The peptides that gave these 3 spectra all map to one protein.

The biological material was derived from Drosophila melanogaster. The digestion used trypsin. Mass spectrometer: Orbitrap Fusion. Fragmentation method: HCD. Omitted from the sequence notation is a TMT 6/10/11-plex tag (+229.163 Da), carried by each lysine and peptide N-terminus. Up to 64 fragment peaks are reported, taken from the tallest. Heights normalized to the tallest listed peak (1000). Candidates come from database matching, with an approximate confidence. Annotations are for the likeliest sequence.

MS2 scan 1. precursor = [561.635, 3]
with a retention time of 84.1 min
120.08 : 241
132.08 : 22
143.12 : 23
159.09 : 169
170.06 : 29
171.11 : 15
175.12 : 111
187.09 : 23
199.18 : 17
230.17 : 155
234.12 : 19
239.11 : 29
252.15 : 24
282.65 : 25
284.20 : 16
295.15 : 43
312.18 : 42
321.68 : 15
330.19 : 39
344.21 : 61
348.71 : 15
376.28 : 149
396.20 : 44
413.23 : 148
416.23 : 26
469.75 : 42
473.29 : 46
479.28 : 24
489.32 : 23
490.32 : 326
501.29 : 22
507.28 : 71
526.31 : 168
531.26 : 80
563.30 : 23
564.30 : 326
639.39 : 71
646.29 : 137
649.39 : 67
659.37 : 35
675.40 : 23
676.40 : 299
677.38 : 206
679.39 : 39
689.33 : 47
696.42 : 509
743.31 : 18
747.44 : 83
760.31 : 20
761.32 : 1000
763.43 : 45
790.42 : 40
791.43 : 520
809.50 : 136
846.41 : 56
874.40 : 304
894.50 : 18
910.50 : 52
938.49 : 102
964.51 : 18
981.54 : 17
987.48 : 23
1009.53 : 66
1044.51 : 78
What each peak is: 175.12 y1 +R, 312.18 y2 +H, 413.23 y3 +T, 526.31 y4 +I, 639.39 y5 +L, 696.42 y6 +G, 348.71 y6²⁺, 809.50 y7 +L, 416.23 b2 +GE, 531.26 b3 +D, 646.29 b4 +D, 761.32 b5 +D, 874.40 b6 +L, 987.48 b7 +L, 1044.51 b8 +G, 295.15 y2-NH3, 396.20 y3-NH3, 679.39 y6-NH3, 743.31 b5-H2O, 846.41 a6, 143.12 int LG-CO, 171.11 int LG, 239.11 int TH, 284.20 int LLG, 230.17 cleaved tag
Top hit: GEDDDLLGLITHR
Probability correct: 0.99
Apparently also in the isolation window: NYGINFAWNK (3+), giving 376.28 y1, 490.32 y2, 507.28 b2, 564.30 b3, 676.40 y3, 677.38 b4, 747.44 y4, 791.43 b5, 894.50 y5, 938.49 b6, 1009.53 b7

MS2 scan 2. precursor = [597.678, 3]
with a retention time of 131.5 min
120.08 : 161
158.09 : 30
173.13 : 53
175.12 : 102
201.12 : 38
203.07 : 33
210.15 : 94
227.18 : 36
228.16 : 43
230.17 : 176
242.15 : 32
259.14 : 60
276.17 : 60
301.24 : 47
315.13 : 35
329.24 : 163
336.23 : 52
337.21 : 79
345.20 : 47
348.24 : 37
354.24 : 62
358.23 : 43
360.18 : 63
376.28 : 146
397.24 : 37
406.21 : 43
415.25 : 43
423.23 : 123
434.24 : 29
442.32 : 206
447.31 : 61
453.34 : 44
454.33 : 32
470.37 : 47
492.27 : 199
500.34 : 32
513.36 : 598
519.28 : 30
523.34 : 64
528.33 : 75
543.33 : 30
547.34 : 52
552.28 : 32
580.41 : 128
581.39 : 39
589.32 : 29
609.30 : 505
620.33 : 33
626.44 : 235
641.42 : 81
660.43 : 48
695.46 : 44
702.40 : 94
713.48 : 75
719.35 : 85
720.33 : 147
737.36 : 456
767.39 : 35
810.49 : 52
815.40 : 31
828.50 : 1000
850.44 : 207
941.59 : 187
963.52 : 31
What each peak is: 175.12 y1 +R, 276.17 y2 +T, 423.23 y3 +F, 552.28 y4 +E, 609.30 y5 +G, 737.36 y6 +Q, 850.44 y7 +L, 963.52 y8 +L, 329.24 b1 +V, 442.32 b2 +I, 513.36 b3 +A, 626.44 b4 +I, 713.48 b5 +S, 828.50 b6 +D, 941.59 b7 +L, 158.09 y1-NH3, 259.14 y2-NH3, 406.21 y3-NH3, 719.35 y6-H2O, 720.33 y6-NH3, 360.18 y6-H2O²⁺, 695.46 b5-H2O, 810.49 b6-H2O, 301.24 a1, 173.13 int IS-CO, 201.12 int IS, 203.07 int SD, 227.18 int LL, 242.15 int LQ, 315.13 int QGE, 120.08 F immonium, 230.17 cleaved tag
Top hit: VIAISDLLQGEFTR
Probability correct: 0.99

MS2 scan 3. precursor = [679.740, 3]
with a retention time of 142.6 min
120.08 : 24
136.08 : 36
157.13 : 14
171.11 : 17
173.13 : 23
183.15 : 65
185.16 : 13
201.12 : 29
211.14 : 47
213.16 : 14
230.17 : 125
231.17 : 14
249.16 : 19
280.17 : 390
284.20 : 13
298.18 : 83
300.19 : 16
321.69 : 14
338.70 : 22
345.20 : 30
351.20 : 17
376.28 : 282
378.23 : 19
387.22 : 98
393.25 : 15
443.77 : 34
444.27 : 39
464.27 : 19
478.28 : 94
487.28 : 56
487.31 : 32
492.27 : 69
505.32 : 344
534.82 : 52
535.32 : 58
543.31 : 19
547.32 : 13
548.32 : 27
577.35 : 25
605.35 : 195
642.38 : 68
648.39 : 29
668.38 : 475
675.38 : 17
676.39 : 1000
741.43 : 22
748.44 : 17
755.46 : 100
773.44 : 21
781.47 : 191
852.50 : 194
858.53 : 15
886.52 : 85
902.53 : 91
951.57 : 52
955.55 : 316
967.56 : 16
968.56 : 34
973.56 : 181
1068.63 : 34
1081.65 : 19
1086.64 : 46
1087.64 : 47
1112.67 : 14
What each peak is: 376.28 y1 +K, 505.32 y2 +E, 668.38 y3 +Y, 781.47 y4 +L, 852.50 y5 +A, 951.57 y6 +V, 345.20 b1 +D, 492.27 b2 +F, 605.35 b3 +L, 676.39 b4 +A, 773.44 b5 +P, 886.52 b6 +I, 973.56 b7 +S, 1086.64 b8 +I, 487.31 y2-H2O, 955.55 b7-H2O, 1068.63 b8-H2O, 464.27 a2, 577.35 a3, 648.39 a4, 858.53 a6, 171.11 int VA, 173.13 int IS-CO, 183.15 int PI-CO, 185.16 int IV-CO, 201.12 int IS, 211.14 int PI, 213.16 int IV, 280.17 int PIS-H2O, 284.20 int IVA, 298.18 int PIS, 300.19 int SIV, 120.08 F immonium, 136.08 Y immonium, 230.17 cleaved tag, 1087.64 b8 M+1
Top hit: DFLAPISIVALYEK
Probability correct: 0.99

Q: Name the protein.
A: beta-mannosidase (beta-Man, Q9VMY5).

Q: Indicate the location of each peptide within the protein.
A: GEDDDLLGLITHR (595-607), DFLAPISIVALYEK (703-716), VIAISDLLQGEFTR (771-784).

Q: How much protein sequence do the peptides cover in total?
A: 5% of the protein: 41 of 908 residues.